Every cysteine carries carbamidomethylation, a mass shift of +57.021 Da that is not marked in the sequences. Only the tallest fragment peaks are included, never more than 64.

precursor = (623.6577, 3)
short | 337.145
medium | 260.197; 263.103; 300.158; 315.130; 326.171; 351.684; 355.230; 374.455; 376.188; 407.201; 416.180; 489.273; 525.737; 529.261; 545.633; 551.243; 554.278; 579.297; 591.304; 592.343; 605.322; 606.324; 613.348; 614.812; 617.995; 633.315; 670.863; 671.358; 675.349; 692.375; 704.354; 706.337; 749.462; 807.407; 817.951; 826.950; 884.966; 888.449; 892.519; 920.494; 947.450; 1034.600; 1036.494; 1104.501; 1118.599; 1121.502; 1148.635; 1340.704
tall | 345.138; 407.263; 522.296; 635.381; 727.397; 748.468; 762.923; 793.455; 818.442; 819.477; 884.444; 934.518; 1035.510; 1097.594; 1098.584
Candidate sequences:
#1 TDQAIDKYDAIIDFLK (0.99)
Calculated monoisotopic mass: 1867.9567 Da
Precursor error: -2.9 ppm
Cleavages seen: 14 of 15
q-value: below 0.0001
From protein: Type 3 secretion system ATPase (MXAN_2442, Q1D9L1)
Location: 400-415
Order not fixed by the main ion series: L15-K16
Fragment ions: 260.197 -> y2 | 263.103 -> internal DF | 300.158 -> internal AID | 315.130 -> internal DQA | 345.138 -> b3 | 376.188 -> internal IDF | 407.263 -> y3 | 416.180 -> b4 | 489.273 -> internal IIDF | 522.296 -> y4 | 525.737 -> b9^2 | 529.261 -> b5 | 613.348 -> y10^2 | 617.995 -> p-NH3^3 | 635.381 -> y5 | 670.863 -> y11^2 | 727.397 -> y12^2 | 748.468 -> y6 | 762.923 -> y13^2 | 817.951 -> y14-H2O^2 | 818.442 -> y14-NH3^2 | 826.950 -> y14^2 | 884.444 -> y15^2 | 934.518 -> y8 | 1097.594 -> y9 | 1104.501 -> b10-NH3 | 1121.502 -> b10 | 1340.704 -> y11

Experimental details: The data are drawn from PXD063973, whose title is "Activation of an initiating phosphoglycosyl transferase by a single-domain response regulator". The sample was prepared from Myxococcus xanthus DK 1622. The study asks how the phosphorylated single-domain response regulator EpsW activates exopolysaccharide biosynthesis in Myxococcus xanthus. It compares whole-cell proteomes of an epsW deletion mutant and wild type, and uses MiniTurbo proximity labelling (mTurbo-EpsW versus an sfGFP-mTurbo control) in wild type, difE and difD difG mutant backgrounds to find EpsW interaction partners. Protease for the digest: trypsin. These are HCD spectra acquired on Orbitrap Exploris 480.